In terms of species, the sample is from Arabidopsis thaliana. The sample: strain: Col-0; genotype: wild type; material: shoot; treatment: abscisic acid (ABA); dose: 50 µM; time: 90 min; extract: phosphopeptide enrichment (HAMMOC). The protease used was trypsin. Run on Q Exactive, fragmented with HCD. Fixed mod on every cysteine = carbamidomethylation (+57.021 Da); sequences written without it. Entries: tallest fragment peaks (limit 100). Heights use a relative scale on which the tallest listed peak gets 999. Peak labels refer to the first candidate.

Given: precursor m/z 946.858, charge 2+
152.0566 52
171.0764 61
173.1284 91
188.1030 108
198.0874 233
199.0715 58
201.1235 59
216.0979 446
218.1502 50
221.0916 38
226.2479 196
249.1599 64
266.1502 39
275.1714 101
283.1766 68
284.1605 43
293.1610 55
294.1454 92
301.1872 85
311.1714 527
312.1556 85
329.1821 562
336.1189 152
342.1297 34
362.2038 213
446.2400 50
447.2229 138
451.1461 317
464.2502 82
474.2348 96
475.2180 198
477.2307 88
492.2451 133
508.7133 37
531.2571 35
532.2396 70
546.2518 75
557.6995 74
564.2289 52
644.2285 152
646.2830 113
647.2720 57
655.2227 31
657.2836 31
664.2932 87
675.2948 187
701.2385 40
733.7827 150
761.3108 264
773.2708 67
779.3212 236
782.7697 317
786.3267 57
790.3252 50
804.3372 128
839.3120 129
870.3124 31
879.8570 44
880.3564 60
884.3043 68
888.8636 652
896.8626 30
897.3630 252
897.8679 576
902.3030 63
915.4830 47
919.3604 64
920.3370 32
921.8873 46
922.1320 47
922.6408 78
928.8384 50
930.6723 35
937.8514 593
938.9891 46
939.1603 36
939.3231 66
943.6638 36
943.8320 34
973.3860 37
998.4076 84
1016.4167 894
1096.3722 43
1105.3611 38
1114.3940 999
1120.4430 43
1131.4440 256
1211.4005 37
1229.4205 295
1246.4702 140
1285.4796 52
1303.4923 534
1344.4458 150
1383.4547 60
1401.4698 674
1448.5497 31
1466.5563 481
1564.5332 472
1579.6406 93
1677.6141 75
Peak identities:
y2 +AK	218.1502
y3 +G	275.1714
y4 +S	362.2038
y5 +D	477.2307
y6 +S(ph)	644.2285
y7 +E	773.2708
y10 +PDE	1114.3940
y10++	557.6995
y11 +D	1229.4205
y12 +D	1344.4458
y13 +G	1401.4698
y13++	701.2385
y14 +Y	1564.5332
y14++	782.7697
y15 +I	1677.6141
y15++	839.3120
b2 +QS	216.0979
b3 +I	329.1821
b4 +Y	492.2451
b6 +GD	664.2932
b7 +D	779.3212
b10 +PDE	1120.4430
y2-NH3	201.1235
y6-H3PO4	546.2518
y7-H3PO4	675.2948
y8-H3PO4	804.3372
y8-H2O	884.3043
y9-H3PO4	919.3604
y10-H3PO4	1016.4167
y10-H3PO4++	508.7133
y11-H3PO4	1131.4440
y11-H2O	1211.4005
y12-H3PO4	1246.4702
y13-H3PO4	1303.4923
y13-H2O	1383.4547
y14-H3PO4	1466.5563
y14-H3PO4++	733.7827
y15-H3PO4	1579.6406
y15-H3PO4++	790.3252
b2-H2O	198.0874
b2-NH3	199.0715
b3-H2O	311.1714
b3-NH3	312.1556
b4-H2O	474.2348
b4-NH3	475.2180
b5-H2O	531.2571
b5-NH3	532.2396
b6-H2O	646.2830
b6-NH3	647.2720
b7-H2O	761.3108
b9-H2O	973.3860
a2	188.1030
a3	301.1872
a4	464.2502
p-H3PO4++	897.8679
p-H2O++	937.8514
internal-YG	221.0916
internal-YGD	336.1189
internal-PDE	342.1297
internal-YGDD	451.1461
Proposed sequence: QSIYGDDPDEES(ph)DSGAK
Assignment confidence: 99%
Mods: phosphorylation on S12 | Explained intensity: 80% | Protein match: ATP-dependent DNA helicase 2 subunit KU70 (KU70, Q9FQ08) | Position in protein: 542-558 | Taxon: Arabidopsis thaliana | Neutral mass: 1891.701 Da | Residues whose order the peaks leave open: Q1-S2, P8-E10, A16-K17